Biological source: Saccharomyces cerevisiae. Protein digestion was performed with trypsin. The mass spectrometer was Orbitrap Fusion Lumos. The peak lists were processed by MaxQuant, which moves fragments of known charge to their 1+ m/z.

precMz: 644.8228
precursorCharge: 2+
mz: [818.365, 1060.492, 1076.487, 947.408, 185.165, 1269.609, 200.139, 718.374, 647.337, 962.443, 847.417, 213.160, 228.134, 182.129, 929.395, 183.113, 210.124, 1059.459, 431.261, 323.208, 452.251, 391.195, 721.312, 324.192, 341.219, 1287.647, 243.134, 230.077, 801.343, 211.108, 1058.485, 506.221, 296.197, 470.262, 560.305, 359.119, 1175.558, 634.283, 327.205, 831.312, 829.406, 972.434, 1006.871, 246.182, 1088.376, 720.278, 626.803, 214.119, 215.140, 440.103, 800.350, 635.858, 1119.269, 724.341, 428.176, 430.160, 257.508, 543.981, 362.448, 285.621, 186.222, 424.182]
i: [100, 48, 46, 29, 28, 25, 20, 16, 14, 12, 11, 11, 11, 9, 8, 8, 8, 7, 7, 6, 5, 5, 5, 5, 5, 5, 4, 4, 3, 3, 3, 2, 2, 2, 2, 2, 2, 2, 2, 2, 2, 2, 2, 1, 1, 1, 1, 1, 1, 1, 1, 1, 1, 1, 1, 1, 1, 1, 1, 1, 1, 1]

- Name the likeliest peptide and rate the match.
  LVNDEASEGQVK (very strong)

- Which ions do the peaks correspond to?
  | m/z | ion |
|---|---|
| 185.165 | a2 |
| 213.160 | b2 |
| 246.182 | y2 |
| 327.205 | b3 |
| 359.119 | internal NDE |
| 430.160 | internal NDEA |
| 431.261 | y4 |
| 560.305 | y5 |
| 647.337 | y6 |
| 718.374 | y7 |
| 829.406 | y8-H2O |
| 847.417 | y8 |
| 962.443 | y9 |
| 1058.485 | y10-H2O |
| 1059.459 | y10-NH3 |
| 1076.487 | y10 |
| 1175.558 | y11 |

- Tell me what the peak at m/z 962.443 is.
  m/z 962.443 represents y9, namely the last 9 residues (DEASEGQVK), charge 1+.

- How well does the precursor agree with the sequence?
  Compared with the calculated m/z (644.8226), the error amounts to +0.3 ppm.